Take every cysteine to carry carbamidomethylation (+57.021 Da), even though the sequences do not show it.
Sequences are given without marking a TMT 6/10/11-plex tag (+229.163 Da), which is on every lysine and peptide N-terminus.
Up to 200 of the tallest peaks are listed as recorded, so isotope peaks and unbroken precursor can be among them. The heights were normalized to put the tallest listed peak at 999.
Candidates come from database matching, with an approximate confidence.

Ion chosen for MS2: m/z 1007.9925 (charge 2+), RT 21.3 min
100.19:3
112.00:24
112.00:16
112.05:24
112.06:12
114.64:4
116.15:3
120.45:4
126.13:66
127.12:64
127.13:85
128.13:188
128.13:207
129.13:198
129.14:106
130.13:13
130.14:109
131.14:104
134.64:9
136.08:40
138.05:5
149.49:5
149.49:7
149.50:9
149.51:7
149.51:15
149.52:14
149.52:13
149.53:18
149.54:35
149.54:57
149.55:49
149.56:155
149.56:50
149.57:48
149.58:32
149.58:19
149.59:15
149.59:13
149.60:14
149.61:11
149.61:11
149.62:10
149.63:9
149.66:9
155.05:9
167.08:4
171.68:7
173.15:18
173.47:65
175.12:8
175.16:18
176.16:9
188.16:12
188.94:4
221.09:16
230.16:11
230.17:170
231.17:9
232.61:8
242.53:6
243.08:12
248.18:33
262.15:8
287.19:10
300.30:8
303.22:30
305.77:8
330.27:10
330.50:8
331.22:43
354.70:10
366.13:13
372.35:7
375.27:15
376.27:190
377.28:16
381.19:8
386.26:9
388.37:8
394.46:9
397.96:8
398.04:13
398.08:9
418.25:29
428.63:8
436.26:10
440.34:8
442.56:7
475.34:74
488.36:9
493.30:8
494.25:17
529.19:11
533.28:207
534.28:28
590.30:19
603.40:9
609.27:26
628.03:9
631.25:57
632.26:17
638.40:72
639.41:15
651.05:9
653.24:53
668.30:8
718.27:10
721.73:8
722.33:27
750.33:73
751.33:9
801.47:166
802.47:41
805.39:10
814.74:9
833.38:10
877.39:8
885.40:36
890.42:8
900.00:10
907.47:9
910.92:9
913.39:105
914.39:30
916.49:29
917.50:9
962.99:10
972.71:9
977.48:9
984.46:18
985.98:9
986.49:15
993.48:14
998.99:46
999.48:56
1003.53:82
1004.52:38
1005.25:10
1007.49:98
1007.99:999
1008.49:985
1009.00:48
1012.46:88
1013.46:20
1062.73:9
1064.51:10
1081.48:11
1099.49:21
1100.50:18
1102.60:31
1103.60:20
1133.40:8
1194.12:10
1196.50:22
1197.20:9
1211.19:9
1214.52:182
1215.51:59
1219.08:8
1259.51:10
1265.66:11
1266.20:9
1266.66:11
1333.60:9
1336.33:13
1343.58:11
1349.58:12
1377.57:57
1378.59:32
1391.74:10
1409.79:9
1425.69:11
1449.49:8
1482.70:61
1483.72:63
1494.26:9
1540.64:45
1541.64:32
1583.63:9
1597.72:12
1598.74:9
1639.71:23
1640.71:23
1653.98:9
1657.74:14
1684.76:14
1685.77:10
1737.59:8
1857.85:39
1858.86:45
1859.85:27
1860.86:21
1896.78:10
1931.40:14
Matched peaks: 126.13: reporter, 127.12: reporter, 127.13: reporter, 128.13: reporter, 128.13: reporter, 129.13: reporter, 129.14: reporter, 130.13: reporter, 130.14: reporter, 131.14: reporter, 136.08: imm(Y), 230.17: tag ion, 231.17: tag ion 13C, 303.22: a1, 331.22: b1, 366.13: SDY internal, 376.27: y1, 377.28: y1 13C, 418.25: b2, 475.34: y2, 529.19: SDYY internal, 533.28: b3, 534.28: b3 13C, 590.30: b4, 638.40: y3, 639.41: y3 13C, 722.33: a5, 750.33: b5, 751.33: b5 13C, 801.47: y4, 802.47: y4 13C, 885.40: a6, 913.39: b6, 914.39: b6 13C, 916.49: y5, 917.50: y5 13C, 984.46: a7, 986.49: y6-NH3, 998.99: p-H2O++, 999.48: p-H2O++ 13C, 1003.53: y6, 1004.52: y6 13C, 1007.99: p++, 1008.49: p++ 13C, 1009.00: p++ 13C2, 1012.46: b7, 1013.46: b7 13C, 1081.48: b8-H2O, 1099.49: b8, 1100.50: b8 13C, 1102.60: y7, 1103.60: y7 13C, 1196.50: b9-H2O, 1214.52: b9, 1215.51: b9 13C, 1265.66: y8, 1266.66: y8 13C, 1349.58: a10, 1377.57: b10, 1378.59: b10 13C, 1425.69: y9, 1482.70: y10, 1483.72: y10 13C, 1540.64: b11, 1541.64: b11 13C, 1639.71: b12, 1640.71: b12 13C, 1684.76: y12, 1685.77: y12 13C
Shortlist: {"TSDGCYVSDYYVK": "99%"}
Calculated mass: 2013.9759 Da | Error: -2.7 ppm | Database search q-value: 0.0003 | Measured neutral mass: 2013.970 Da | Residues the ladder does not order: none

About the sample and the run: The sample is from Thermochaetoides thermophila. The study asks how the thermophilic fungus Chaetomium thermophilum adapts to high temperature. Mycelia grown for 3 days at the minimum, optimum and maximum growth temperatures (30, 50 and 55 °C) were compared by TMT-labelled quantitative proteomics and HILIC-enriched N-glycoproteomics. Sample conditions: strain: CGMCC 3.17990; material: mycelium; medium: CCM medium; time: 3 days growth; temperature: 30, 50 and 55 °C mixed in one TMT set; fraction: 7. Enzymatic digestion was performed using trypsin. The peptide ions were fragmented by HCD; the mass spectrometer was Q Exactive Plus.